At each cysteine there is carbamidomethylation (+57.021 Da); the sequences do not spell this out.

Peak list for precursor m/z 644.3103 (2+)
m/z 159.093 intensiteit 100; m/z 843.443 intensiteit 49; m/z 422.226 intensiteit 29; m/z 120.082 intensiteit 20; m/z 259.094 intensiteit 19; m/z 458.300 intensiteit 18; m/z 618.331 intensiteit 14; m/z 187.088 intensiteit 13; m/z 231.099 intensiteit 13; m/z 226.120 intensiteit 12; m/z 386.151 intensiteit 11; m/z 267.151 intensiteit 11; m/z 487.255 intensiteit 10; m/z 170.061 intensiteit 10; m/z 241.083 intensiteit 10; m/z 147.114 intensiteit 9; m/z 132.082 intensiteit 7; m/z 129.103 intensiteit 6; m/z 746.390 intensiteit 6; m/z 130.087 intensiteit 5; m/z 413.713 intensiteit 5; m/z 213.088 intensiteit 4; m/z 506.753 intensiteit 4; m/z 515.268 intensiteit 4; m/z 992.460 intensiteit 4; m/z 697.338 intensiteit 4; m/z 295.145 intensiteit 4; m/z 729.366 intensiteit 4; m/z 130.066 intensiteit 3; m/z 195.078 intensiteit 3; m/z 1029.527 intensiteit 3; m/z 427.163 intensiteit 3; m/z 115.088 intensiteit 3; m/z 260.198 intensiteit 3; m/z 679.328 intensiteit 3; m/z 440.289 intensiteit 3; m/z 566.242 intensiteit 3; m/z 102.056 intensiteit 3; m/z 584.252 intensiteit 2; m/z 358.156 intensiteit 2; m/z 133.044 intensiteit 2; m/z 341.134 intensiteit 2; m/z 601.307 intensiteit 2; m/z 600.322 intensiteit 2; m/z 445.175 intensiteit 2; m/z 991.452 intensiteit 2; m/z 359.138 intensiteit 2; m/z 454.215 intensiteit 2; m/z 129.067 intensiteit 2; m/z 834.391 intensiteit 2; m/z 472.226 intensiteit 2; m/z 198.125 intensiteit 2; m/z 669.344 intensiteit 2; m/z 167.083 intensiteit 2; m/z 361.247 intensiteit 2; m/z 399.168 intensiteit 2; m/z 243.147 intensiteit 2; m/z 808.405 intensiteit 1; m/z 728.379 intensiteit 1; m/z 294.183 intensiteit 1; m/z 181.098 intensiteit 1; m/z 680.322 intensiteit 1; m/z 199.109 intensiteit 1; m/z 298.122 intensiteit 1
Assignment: EQ[+0.9840]WPQCPTIK
Posterior probability: 99%
Molecular formula: C57H86N14O18S | Precursor error: +7.4 ppm | Share of listed intensity explained: 75% | Bond coverage: 8 of 9 | Taxon: Homo sapiens | Neutral mass: 1286.606 Da | Stretches of unproven order: E1-Q2
Identified fragments: y1 147.11, y2 260.20, y3 361.25, y4 458.30, y5 618.33, y6 746.39, y7 843.44, y7++ 422.23, y8 1029.53, y8++ 515.27, b2 259.09, b3 445.18, y1-H2O 129.10, y1-NH3 130.09, y4-H2O 440.29, y5-H2O 600.32, y5-NH3 601.31, y6-H2O 728.38, y6-NH3 729.37, y7-NH3++ 413.71, y8-NH3++ 506.75, b2-H2O 241.08, b3-H2O 427.16, a1 102.06, a2 231.10, int(PT-H2O) 181.10, int(PQ-CO) 198.13, int(PT) 199.11, int(PQ) 226.12, int(CPT) 359.14, int(PQC) 386.15, int(CPTI) 472.23, int(PQCPT) 584.25, int(PQCPTI) 697.34, Imm-C(cam) 133.04, Imm-W 159.09

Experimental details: This sample is of Homo sapiens origin. Proteins were proteolysed with trypsin. Fragmented by HCD.